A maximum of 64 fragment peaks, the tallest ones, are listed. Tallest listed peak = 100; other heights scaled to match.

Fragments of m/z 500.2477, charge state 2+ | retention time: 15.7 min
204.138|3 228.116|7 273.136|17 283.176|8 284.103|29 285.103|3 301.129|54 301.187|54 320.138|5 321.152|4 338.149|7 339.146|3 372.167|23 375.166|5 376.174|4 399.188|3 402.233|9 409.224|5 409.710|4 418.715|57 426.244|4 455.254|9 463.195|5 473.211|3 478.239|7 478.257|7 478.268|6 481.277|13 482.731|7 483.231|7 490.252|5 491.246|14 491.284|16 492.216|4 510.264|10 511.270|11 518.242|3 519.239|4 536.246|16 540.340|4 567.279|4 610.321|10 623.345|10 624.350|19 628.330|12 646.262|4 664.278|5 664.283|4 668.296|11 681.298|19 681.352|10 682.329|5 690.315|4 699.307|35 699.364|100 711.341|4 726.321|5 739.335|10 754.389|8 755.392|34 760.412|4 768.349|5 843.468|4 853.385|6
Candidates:
  YHAEPTPGK [0.99]
Molecular formula: C45H66N12O14
Monoisotopic mass: 998.4821 Da
Bond coverage: 7 of 8
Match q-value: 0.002
Termini: one end was not made by the enzyme
Annotation:
- 204.138: y2
- 301.187: y3
- 402.233: y4
- 628.330: y6
- 699.364: y7
- 418.715: y8^2
- 301.129: b2
- 372.167: b3
- 699.307: b6
- 853.385: b8
- 283.176: y3-H2O
- 481.277: y5-H2O
- 610.321: y6-H2O
- 681.352: y7-H2O
- 409.710: y8-H2O^2
- 681.298: b6-H2O
- 273.136: a2
- 491.246: prec-H2O^2
- 399.188: internal AEPT

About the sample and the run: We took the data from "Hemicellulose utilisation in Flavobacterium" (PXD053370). Material from Flavobacterium sp. F52 was analysed. Sample conditions: strain: DSM2064 (UW101); material: whole cells; medium: minimal A medium with xyloglucan. Cleaved with trypsin. Instrument used: Orbitrap Fusion.